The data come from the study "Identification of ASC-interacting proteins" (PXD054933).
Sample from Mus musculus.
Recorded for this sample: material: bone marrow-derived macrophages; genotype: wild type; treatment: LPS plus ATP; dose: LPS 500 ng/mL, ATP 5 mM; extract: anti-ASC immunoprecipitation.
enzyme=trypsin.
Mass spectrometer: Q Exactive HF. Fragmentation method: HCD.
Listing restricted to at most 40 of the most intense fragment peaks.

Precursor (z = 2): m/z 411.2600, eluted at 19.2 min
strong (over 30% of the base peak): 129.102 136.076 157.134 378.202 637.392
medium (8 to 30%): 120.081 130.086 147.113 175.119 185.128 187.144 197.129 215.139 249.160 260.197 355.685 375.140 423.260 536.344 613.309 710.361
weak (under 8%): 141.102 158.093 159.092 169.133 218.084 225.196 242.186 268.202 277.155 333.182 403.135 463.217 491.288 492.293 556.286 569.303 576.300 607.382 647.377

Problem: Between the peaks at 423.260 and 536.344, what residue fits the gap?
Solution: The two peaks differ by 113.084; this matches leucine or isoleucine (L/I), residue mass 113.084.

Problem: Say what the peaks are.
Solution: 147.113 -> y_1 +K; 260.197 -> y_2 +L; 423.260 -> y_3 +Y; 536.344 -> y_4 +L; 637.392 -> y_5 +T; 185.128 -> b_2 +AI; 129.102 -> y_1-H2O; 130.086 -> y_1-NH3; 242.186 -> y_2-H2O; 157.134 -> a_2; 187.144 -> IT-CO internal; 197.129 -> IT-H2O internal; 215.139 -> IT internal; 249.160 -> LY-CO internal; 277.155 -> LY internal; 378.202 -> TLY internal; 491.288 -> ITLY internal; 136.076 -> immonium Y

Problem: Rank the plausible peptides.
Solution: AITLYLK
Estimated confidence: 0.98

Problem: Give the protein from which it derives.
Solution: Antiviral innate immune response effector IFIT1 (Ifit1, Q64282), residues 387 to 393.

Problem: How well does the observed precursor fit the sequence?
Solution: With a calculated m/z of 411.2602, the error comes to -0.5 ppm.

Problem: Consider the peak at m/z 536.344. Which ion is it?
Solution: For m/z 536.344, the assignment is y_4: the last 4 residues (LYLK), charge 1+.